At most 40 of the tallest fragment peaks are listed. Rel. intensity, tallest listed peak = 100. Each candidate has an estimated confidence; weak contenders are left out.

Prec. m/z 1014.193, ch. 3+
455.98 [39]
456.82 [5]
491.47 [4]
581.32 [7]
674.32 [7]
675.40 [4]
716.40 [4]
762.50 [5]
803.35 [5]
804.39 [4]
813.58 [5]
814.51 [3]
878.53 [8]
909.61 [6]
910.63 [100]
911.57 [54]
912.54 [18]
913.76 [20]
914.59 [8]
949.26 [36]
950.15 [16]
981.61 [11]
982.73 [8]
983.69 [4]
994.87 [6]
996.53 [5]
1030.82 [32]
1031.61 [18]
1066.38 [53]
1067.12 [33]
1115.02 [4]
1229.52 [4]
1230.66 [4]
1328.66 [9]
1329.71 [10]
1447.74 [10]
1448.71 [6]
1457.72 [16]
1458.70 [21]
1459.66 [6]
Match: (tmtpro)-EVYTDMWVEPEAAAYAPPPPAK(tmtpro)
Assignment confidence: 0.90
Modified residues: a TMTpro tag on the N-terminus and a TMTpro tag on K22 | Molecular formula: C129[13C]14H212N26[15N]4O40S | Calculated mass: 3039.5549 Da | Explained intensity: 65% | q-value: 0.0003 | Source protein: DNA (cytosine-5)-methyltransferase 3A (DNMT3A, Q9Y6K1) | Position in protein: 434-455 | Protein's organism: Homo sapiens | Residues the ladder does not order: E1-W7, P10-A13, P19-K22
Peak annotations:
910.63,y6+
911.57,y6+ M+1
1066.38,b16++
455.98,y6++
949.26,b14++
1030.82,b15++
913.76,b13++
1457.72,b9+
981.61,y7+
1328.66,b8+
982.73,y7+ M+1
813.58,y5+
491.47,y7++
1229.52,b7+
716.40,y4+
1230.66,b7+ M+1
1115.02,b17++

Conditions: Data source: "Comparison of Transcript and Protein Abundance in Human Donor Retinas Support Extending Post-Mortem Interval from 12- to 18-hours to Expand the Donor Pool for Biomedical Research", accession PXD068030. Organism of origin: Homo sapiens. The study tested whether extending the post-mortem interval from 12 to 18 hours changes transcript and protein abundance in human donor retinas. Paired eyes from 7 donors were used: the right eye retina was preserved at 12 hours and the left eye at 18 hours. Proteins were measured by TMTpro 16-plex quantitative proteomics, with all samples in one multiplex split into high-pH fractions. Sample conditions: material: retina (macular punch inferior to fovea); mixed in multiplex: post-mortem interval 12 h and 18 h, 7 donors; fraction: high pH fraction 23% acetonitrile. Enzymatic digestion was performed using trypsin. The peptide ions were fragmented by CID; the mass spectrometer was Orbitrap Eclipse. Fragment masses are of low resolution, good to about 0.5 m/z.